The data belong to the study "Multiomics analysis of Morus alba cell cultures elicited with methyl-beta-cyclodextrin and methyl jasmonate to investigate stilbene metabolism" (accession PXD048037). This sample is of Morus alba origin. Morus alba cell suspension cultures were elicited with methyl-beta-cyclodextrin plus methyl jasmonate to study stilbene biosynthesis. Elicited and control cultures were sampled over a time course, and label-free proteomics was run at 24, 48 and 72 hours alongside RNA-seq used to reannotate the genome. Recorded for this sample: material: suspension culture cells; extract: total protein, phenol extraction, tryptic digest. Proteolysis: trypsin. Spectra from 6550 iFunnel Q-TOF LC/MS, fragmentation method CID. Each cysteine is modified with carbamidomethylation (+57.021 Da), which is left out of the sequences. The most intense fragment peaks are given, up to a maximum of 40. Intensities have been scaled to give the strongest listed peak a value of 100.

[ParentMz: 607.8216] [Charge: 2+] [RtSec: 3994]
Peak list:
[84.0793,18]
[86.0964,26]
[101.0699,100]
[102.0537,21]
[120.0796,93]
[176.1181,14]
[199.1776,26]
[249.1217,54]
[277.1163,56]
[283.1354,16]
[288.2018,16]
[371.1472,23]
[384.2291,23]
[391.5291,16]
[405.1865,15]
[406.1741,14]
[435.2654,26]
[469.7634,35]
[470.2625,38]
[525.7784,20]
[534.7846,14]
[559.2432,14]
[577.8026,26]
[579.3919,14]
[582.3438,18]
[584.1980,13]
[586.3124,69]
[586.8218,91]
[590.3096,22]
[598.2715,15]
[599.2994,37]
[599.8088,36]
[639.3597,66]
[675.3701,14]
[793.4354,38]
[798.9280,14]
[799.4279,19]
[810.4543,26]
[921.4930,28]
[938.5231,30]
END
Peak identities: y2 at 288.2018 | y3 at 435.2654 | y4 at 582.3438 | y5 at 639.3597 | y6 at 810.4543 | y7 at 938.5231 | y7^2+ at 469.7634 | b2 at 277.1163 | y6-NH3 at 793.4354 | y7-NH3 at 921.4930 | y8-NH3^2+ at 525.7784 | b4-NH3 at 559.2432 | a2 at 249.1217 | parent-NH3^2+ at 599.2994 | imm L/I at 86.0964 | imm Q at 101.0699 | imm E at 102.0537 | imm F at 120.0796 | y7^2+ iso1 at 470.2625
ID: FEQK(+43.01)GFFLR
Assignment confidence: high
Mods: carbamylation on K4 | Elemental formula: C58H83N15O14 | Error: +3.5 ppm | Explained intensity: 59% | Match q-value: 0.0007 | Neutral mass: 1213.629 Da | Residues whose order the peaks leave open: F1-E2, L8-R9